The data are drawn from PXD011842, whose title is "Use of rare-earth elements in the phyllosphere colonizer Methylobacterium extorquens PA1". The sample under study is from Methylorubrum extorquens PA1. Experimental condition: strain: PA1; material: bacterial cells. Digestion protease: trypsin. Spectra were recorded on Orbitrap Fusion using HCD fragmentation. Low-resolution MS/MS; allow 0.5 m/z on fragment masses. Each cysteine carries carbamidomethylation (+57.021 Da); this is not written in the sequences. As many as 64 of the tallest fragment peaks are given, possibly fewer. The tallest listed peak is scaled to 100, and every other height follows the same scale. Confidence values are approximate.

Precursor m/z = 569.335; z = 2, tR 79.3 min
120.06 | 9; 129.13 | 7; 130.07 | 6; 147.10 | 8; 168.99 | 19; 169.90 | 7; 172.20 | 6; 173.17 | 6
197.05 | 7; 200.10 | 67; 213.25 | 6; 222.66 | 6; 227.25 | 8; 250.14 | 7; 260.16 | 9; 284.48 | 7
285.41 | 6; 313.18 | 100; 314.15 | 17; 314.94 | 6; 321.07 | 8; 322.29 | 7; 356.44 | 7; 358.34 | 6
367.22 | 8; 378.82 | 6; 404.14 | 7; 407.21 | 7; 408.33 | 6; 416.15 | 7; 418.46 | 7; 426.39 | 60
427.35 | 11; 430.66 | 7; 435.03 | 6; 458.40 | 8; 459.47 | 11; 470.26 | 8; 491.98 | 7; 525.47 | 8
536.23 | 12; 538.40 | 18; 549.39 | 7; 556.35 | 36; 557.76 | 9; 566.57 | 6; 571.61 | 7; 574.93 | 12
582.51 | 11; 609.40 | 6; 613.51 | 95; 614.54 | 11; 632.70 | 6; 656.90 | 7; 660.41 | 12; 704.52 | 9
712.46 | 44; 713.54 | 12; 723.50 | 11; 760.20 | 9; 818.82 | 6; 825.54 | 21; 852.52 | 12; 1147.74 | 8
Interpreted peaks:
| m/z | ion |
|---|---|
| 129.13 | y1-H2O |
| 147.10 | y1 |
| 172.20 | a2 |
| 200.10 | b2 |
| 313.18 | b3 |
| 426.39 | b4 |
| 427.35 | b4 13C |
| 459.47 | y5 |
| 525.47 | b5 |
| 538.40 | y6-H2O |
| 556.35 | y6 |
| 582.51 | b6 |
| 613.51 | y7 |
| 614.54 | y7 13C |
| 712.46 | y8 |
| 713.54 | y8 13C |
| 825.54 | y9 |
Peptide candidates:
  (carb)-GVLLVGPPGTGK 85%
  none of these 15%
Modifications: carbamylation on the N-terminus
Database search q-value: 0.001
Source protein: ATP-dependent zinc metalloprotease FtsH (ftsH, A0A1S1P8X0)
Observed mass: 1136.655 Da